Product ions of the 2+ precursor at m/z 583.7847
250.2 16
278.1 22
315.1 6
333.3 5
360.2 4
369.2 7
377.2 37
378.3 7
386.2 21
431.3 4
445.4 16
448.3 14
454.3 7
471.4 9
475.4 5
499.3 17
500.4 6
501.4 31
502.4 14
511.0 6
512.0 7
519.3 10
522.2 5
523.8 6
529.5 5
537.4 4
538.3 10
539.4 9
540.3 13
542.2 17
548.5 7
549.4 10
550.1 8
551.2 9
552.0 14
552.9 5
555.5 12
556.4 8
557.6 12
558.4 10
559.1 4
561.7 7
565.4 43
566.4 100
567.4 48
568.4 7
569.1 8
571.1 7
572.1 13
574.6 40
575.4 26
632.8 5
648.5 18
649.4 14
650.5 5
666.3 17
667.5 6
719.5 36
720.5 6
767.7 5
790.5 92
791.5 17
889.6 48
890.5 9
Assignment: NYVAAM(+15.99)PAGTR, 0.99
Mods: oxidation on M6 | Formula: C49H79N15O16S | Share of listed intensity explained: 44% | Organism: Butyrivibrio fibrisolvens
Labelled peaks:
mz,ion
790.5,y8
889.6,y9
574.6,p-H2O++
377.2,b3
719.5,y7
501.4,y5
278.1,b2
648.5,y6
791.5,y8 isotope
666.3,b6
250.2,a2
445.4,y9++
448.3,b4
519.3,b5
890.5,y9 isotope
378.3,b3 isotope
720.5,y7 isotope
667.5,b6 isotope
333.3,y3
431.3,b4-NH3

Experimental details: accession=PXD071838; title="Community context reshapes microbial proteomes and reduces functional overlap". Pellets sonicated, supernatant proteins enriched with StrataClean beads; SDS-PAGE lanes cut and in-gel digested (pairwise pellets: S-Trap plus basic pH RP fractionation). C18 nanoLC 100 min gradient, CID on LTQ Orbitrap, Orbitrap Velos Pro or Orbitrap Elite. Proteolytic enzyme: trypsin. The peptide ions were fragmented by CID. Expect fragment mass errors of up to 0.5 m/z.